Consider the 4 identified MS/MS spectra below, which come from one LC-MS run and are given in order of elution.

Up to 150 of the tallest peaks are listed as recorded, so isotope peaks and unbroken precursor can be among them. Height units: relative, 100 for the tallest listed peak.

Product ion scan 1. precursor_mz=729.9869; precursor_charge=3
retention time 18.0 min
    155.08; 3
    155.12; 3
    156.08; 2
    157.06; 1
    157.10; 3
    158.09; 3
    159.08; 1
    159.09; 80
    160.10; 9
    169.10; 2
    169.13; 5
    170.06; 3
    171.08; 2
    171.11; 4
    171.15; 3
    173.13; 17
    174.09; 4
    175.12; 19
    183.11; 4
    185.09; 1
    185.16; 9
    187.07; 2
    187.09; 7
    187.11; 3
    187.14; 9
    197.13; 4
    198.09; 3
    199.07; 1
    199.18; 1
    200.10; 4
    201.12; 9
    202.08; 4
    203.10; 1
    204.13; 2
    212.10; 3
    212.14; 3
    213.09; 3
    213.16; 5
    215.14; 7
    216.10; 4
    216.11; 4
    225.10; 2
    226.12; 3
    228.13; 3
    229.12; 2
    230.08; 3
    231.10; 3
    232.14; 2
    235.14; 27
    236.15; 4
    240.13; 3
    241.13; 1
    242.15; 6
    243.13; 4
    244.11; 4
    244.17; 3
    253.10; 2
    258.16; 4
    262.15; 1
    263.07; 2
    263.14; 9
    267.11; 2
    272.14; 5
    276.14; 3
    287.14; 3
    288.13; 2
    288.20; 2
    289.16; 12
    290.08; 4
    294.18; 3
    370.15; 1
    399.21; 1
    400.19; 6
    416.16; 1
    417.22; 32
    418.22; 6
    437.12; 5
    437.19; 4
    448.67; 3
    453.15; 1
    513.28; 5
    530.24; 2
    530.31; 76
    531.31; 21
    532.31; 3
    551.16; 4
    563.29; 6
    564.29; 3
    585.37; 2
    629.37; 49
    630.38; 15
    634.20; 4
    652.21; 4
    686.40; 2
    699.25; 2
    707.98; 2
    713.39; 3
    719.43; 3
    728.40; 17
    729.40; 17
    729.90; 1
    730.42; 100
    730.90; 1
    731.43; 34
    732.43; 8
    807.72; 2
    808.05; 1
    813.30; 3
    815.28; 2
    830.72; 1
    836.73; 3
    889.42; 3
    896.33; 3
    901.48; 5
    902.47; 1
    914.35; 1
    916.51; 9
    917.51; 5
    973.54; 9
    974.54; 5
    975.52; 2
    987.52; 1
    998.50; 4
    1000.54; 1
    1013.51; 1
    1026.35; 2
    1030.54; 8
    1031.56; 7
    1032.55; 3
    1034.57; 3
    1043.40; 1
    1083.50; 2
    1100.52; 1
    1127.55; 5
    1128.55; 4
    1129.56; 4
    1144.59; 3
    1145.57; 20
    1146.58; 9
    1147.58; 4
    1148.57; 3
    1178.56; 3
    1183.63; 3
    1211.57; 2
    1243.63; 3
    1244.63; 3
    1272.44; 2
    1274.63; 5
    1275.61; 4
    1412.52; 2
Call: VYC[Propionamide]DM[Oxidation]NTEN[Deamidated]GGWTVIQNR
Match confidence: very strong
Share of listed intensity explained: 57%; Cleavages seen: 12 of 17; Protein match: Fibrinogen beta chain (FGB, P02675); Location: 268-285
Annotated peaks: 175.12 -> y(1); 289.16 -> y(2); 417.22 -> y(3); 530.31 -> y(4); 629.37 -> y(5); 916.51 -> y(7); 1030.54 -> y(9); 1145.57 -> y(10); 263.14 -> b(2); 437.19 -> b(3); 699.25 -> b(5); 813.30 -> b(6); 1272.44 -> b(11); 158.09 -> y(1)-17; 272.14 -> y(2)-17; 399.21 -> y(3)-18; 400.19 -> y(3)-17; 513.28 -> y(4)-17; 713.39 -> y(6)-17; 1013.51 -> y(9)-17; 1127.55 -> y(10)-18; 896.33 -> b(7)-18; 1026.35 -> b(8)-17; 235.14 -> a(2); 173.13 -> internal-TV-28; 183.11 -> internal-TV-18; 185.16 -> internal-VI-28; 198.09 -> internal-NT-18; 201.12 -> internal-TV; 203.10 -> internal-TE-28; 213.09 -> internal-TE-18; 213.16 -> internal-VI; 216.10 -> internal-NT; 216.11 -> internal-GW-28; 230.08 -> internal-N[Deamidated]GG; 231.10 -> internal-TE; 242.15 -> internal-IQ; 244.11 -> internal-GW; 263.07 -> internal-DM[Oxidation]; 288.13 -> internal-WT; 290.08 -> internal-C[Propionamide]D; 416.16 -> internal-N[Deamidated]GGW; 437.12 -> internal-C[Propionamide]DM[Oxidation]; 453.15 -> internal-YC[Propionamide]D; 551.16 -> internal-C[Propionamide]DM[Oxidation]N; 159.09 -> imm W; 160.10 -> imm W M+1; 236.15 -> a(2) M+1; 418.22 -> y(3) M+1; 531.31 -> y(4) M+1; 532.31 -> y(4) M+2; 630.38 -> y(5) M+1; 917.51 -> y(7) M+1; 1128.55 -> y(10)-18 M+1; 1129.56 -> y(10)-18 M+2; 1146.58 -> y(10) M+1; 1147.58 -> y(10) M+2

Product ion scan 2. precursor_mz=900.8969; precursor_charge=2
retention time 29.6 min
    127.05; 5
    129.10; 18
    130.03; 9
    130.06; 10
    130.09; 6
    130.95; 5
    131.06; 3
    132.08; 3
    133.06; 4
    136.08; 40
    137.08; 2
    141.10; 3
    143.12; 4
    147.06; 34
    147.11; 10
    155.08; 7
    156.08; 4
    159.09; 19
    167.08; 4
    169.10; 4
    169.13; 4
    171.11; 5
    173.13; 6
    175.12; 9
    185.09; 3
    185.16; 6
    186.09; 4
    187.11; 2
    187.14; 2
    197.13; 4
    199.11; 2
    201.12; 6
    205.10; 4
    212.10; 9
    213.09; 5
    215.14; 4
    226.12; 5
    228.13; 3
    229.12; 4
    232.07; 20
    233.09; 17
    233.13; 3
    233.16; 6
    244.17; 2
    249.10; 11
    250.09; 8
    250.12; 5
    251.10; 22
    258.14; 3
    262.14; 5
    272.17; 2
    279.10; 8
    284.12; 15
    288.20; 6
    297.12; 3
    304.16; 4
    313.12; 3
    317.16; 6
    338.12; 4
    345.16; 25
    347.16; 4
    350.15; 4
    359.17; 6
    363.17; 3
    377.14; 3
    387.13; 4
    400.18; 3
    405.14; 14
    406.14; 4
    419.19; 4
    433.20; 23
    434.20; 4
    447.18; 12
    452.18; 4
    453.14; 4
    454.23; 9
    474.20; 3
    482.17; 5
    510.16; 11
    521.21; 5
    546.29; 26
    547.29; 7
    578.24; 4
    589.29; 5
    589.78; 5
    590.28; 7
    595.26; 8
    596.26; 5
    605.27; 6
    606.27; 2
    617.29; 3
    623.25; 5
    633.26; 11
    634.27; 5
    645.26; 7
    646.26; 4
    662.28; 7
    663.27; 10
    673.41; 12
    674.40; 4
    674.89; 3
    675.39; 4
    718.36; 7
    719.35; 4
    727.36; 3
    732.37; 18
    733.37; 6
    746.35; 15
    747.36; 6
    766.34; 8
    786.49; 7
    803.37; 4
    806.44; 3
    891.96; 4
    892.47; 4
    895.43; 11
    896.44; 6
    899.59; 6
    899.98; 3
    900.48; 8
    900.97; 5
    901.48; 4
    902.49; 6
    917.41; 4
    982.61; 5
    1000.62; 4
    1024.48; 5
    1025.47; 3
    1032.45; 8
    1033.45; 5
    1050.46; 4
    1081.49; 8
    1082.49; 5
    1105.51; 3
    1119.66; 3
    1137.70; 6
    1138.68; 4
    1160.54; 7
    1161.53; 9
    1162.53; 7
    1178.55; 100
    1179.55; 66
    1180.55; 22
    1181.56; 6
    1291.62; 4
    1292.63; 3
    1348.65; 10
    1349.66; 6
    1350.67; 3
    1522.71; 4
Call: N[Deamidated]YC[Propionamide]GLPGEYWLGNDK
Match confidence: very strong
Share of listed intensity explained: 52%; Cleavages seen: 11 of 14; Protein match: Fibrinogen beta chain (FGB, P02675); Location: 314-328
Annotated peaks: 147.11 -> y(1); 262.14 -> y(2); 433.20 -> y(4); 546.29 -> y(5); 732.37 -> y(6); 895.43 -> y(7); 1081.49 -> y(9); 1178.55 -> y(10); 589.78 -> y(10)^2; 1348.65 -> y(12); 1522.71 -> y(13); 279.10 -> b(2); 453.14 -> b(3); 510.16 -> b(4); 623.25 -> b(5); 129.10 -> y(1)-18; 130.09 -> y(1)-17; 1160.54 -> y(10)-18; 1161.53 -> y(10)-17; 251.10 -> a(2); 482.17 -> a(4); 595.26 -> a(5); 284.12 -> internal-PGE; 345.16 -> internal-C[Propionamide]GL; 400.18 -> internal-LGND; 447.18 -> internal-PGEY; 633.26 -> internal-PGEYW; 746.35 -> internal-PGEYWL; 136.08 -> imm Y; 159.09 -> imm W; 137.08 -> imm Y M+1; 434.20 -> y(4) M+1; 547.29 -> y(5) M+1; 590.28 -> y(10)^2 M+1; 596.26 -> a(5) M+1; 634.27 -> internal-PGEYW M+1; 733.37 -> y(6) M+1; 896.44 -> y(7) M+1; 1082.49 -> y(9) M+1; 1162.53 -> y(10)-17 M+1; 1179.55 -> y(10) M+1; 1180.55 -> y(10) M+2; 1181.56 -> y(10) M+3; 1349.66 -> y(12) M+1; 1350.67 -> y(12) M+2

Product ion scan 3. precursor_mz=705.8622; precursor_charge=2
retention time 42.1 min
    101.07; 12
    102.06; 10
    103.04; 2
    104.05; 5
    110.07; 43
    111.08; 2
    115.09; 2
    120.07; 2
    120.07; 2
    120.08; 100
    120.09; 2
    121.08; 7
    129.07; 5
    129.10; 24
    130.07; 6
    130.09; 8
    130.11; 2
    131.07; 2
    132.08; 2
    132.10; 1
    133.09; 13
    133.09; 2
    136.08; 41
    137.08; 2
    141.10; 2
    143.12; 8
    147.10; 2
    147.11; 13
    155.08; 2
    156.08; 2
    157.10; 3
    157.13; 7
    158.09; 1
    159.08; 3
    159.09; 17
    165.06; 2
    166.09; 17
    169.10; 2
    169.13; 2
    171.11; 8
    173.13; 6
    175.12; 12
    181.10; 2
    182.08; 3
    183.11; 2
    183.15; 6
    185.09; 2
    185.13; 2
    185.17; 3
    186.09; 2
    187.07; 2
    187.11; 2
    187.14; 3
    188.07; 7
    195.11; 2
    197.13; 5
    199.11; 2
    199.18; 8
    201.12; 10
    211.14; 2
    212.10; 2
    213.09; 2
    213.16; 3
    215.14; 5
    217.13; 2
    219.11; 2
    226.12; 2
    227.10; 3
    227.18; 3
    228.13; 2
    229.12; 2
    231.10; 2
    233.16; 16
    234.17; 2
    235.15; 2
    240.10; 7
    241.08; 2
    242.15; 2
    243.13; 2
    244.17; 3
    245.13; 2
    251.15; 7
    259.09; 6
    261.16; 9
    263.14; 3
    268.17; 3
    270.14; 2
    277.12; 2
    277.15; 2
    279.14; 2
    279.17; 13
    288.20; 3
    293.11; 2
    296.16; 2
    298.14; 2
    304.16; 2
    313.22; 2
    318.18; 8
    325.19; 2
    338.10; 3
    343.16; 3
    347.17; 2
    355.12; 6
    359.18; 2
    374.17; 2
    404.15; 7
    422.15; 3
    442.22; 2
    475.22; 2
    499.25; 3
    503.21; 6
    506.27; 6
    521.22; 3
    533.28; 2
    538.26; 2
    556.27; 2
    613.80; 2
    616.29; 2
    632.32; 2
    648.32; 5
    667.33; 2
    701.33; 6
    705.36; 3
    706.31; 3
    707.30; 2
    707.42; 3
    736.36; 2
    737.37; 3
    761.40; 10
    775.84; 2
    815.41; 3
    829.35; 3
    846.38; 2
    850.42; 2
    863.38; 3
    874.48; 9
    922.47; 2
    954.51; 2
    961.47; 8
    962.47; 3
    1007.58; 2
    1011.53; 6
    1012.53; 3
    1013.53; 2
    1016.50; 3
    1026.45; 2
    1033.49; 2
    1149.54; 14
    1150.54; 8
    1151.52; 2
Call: EEYVLNDIGVIF
Match confidence: strong
Share of listed intensity explained: 30%; Cleavages seen: 7 of 11; Protein match: Coagulation factor XIII A chain (F13A1, P00488); Location: 203-214; Termini: one end was not made by the enzyme
Annotated peaks: 166.09 -> y(1); 279.17 -> y(2); 259.09 -> b(2); 422.15 -> b(3); 521.22 -> b(4); 863.38 -> b(7); 1033.49 -> b(9); 261.16 -> y(2)-18; 241.08 -> b(2)-18; 404.15 -> b(3)-18; 503.21 -> b(4)-18; 616.29 -> b(5)-18; 102.06 -> a(1); 231.10 -> a(2); 343.16 -> internal-LND; 120.08 -> imm F; 136.08 -> imm Y; 121.08 -> imm F M+1; 137.08 -> imm Y M+1

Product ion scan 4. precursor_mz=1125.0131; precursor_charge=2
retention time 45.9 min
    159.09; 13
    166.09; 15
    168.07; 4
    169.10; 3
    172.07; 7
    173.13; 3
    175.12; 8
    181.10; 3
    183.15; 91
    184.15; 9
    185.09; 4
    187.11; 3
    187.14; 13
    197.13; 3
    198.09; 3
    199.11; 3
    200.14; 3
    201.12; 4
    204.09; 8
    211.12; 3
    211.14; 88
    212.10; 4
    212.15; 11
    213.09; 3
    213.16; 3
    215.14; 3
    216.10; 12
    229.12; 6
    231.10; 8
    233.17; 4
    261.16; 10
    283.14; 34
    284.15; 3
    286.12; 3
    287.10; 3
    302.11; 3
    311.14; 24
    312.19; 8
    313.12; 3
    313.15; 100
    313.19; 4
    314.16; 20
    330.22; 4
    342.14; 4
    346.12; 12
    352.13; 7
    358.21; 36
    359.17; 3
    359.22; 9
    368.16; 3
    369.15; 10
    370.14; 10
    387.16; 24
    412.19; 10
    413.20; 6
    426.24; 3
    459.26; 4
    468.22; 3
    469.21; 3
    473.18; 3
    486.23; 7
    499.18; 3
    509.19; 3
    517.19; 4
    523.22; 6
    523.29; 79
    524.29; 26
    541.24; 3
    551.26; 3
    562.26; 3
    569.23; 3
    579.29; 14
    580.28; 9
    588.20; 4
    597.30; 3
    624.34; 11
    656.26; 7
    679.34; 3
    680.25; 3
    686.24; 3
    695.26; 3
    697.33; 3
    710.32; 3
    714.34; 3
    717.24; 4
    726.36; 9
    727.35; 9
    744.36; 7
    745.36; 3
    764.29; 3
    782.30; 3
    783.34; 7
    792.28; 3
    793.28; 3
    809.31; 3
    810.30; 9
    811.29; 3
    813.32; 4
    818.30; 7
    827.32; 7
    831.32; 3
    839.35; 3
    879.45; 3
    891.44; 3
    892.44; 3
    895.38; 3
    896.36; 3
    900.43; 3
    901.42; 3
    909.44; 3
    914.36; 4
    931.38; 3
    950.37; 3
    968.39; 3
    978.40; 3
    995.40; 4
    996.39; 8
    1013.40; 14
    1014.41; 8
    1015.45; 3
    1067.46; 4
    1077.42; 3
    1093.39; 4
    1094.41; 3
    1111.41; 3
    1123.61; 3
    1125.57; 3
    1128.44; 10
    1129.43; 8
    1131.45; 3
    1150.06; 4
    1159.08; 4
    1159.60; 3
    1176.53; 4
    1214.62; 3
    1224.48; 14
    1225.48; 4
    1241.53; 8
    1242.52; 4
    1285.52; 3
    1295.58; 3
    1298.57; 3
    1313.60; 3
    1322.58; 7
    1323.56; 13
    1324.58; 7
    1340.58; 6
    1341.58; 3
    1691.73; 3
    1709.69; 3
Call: FYTEDGNWDLVGNNTPIFF
Match confidence: very strong
Share of listed intensity explained: 71%; Cleavages seen: 14 of 18; Termini: one end was not made by the enzyme
Annotated peaks: 166.09 -> y(1); 313.15 -> y(2); 426.24 -> y(3); 523.29 -> y(4); 624.34 -> y(5); 909.44 -> y(8); 311.14 -> b(2); 412.19 -> b(3); 541.24 -> b(4); 656.26 -> b(5); 827.32 -> b(7); 1013.40 -> b(8); 1128.44 -> b(9); 1241.53 -> b(10); 1340.58 -> b(11); 891.44 -> y(8)-18; 523.22 -> b(4)-18; 695.26 -> b(6)-18; 809.31 -> b(7)-18; 810.30 -> b(7)-17; 995.40 -> b(8)-18; 1111.41 -> b(9)-17; 1224.48 -> b(10)-17; 1322.58 -> b(11)-18; 1323.56 -> b(11)-17; 1709.69 -> b(15)-17; 283.14 -> a(2); 172.07 -> internal-GN; 181.10 -> internal-TP-18; 183.15 -> internal-PI-28; 198.09 -> internal-NT-18; 199.11 -> internal-TP; 201.12 -> internal-DL-28; 211.14 -> internal-PI; 213.09 -> internal-TE-18; 213.16 -> internal-LV; 216.10 -> internal-NT; 229.12 -> internal-DL; 231.10 -> internal-TE; 233.17 -> internal-IF-28; 261.16 -> internal-IF; 286.12 -> internal-GNN; 287.10 -> internal-DGN; 302.11 -> internal-WD; 312.19 -> internal-TPI; 346.12 -> internal-TED; 358.21 -> internal-PIF; 387.16 -> internal-GNNT; 459.26 -> internal-TPIF; 473.18 -> internal-DGNW; 509.19 -> internal-YTED; 159.09 -> imm W; 184.15 -> internal-PI-28 M+1; 212.15 -> internal-PI M+1; 284.15 -> a(2) M+1; 314.16 -> y(2) M+1; 359.22 -> internal-PIF M+1; 524.29 -> y(4) M+1; 892.44 -> y(8)-18 M+1; 1014.41 -> b(8) M+1; 1225.48 -> b(10)-17 M+1; 1242.52 -> b(10) M+1; 1324.58 -> b(11)-17 M+1; 1341.58 -> b(11) M+1

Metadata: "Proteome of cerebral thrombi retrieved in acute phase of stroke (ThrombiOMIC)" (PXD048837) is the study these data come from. Sample: Homo sapiens. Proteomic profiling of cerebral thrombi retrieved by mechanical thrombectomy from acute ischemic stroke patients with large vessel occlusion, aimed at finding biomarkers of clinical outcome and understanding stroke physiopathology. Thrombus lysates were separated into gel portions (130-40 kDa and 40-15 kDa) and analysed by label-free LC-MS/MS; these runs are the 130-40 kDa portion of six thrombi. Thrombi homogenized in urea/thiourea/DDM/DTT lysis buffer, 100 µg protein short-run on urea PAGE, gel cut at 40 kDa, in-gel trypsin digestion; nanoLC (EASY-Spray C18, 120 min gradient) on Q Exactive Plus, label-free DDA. Sample conditions: material: cerebral thrombus; clinical group: acute ischemic stroke with large vessel occlusion; treatment: mechanical thrombectomy; extract: gel portion 130-40 kDa, in-gel tryptic digest. Digestion: trypsin. Fragmentation type: HCD.